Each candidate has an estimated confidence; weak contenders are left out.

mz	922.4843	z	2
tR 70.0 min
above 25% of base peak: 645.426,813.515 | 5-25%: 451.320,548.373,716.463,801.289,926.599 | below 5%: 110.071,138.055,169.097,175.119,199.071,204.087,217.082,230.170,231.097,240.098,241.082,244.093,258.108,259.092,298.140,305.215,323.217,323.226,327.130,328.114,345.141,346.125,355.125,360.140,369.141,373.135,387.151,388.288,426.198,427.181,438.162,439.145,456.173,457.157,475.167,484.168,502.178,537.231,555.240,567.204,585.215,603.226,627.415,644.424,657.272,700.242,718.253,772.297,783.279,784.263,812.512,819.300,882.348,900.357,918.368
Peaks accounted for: y1 = 451.32 | y2 = 548.37 | y3 = 645.43 | y4 = 716.46 | y5 = 813.52 | y6 = 926.60 | b2 = 217.08 | b3 = 346.13 | b4 = 475.17 | b5 = 603.23 | b6 = 718.25 | b7 = 819.30 | b8 = 918.37 | y3-18 = 627.42 | b2-18 = 199.07 | b3-18 = 328.11 | b4-18 = 457.16 | b5-18 = 585.22 | b6-18 = 700.24 | b7-18 = 801.29 | b8-18 = 900.36 | internal PA = 169.10 | internal TE = 231.10 | internal EQ-18 = 240.10 | internal EE-18 = 241.08 | internal QD = 244.09 | internal EQ = 258.11 | internal EE = 259.09 | internal QDT-18 = 327.13 | internal QDT = 345.14 | internal EQD-18 = 355.13 | internal TEE = 360.14 | internal EEQ-18 = 369.14 | internal EQD = 373.14 | internal EEQ = 387.15 | internal EEQD = 502.18 | whole tag = 305.22
Best candidate: DTEEQDTVLPAPPK(tmtpro) - 99%
Molecular formula: C74[13C]7H131N17[15N]2O29
Monoisotopic mass: 1842.9536 Da
Error: +0.3 ppm
Matched intensity: 86%
From protein: Centriole, cilia and spindle-associated protein (Ccsap, A0ABK0LGN9)
Organism: Rattus norvegicus
Measured neutral mass: 1842.954 Da
Order not shown by the fragments: D1-T2

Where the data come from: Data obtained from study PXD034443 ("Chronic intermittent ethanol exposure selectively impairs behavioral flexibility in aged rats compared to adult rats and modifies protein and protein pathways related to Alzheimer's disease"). Organism(s): Rattus norvegicus. Conditions of this sample: material: hippocampus; time: young adult (8 weeks old at start); tmt mix: ethanol gavage and water gavage rats; fraction: 8. Enzyme used for proteolysis: trypsin. These spectra were measured on Q Exactive HF.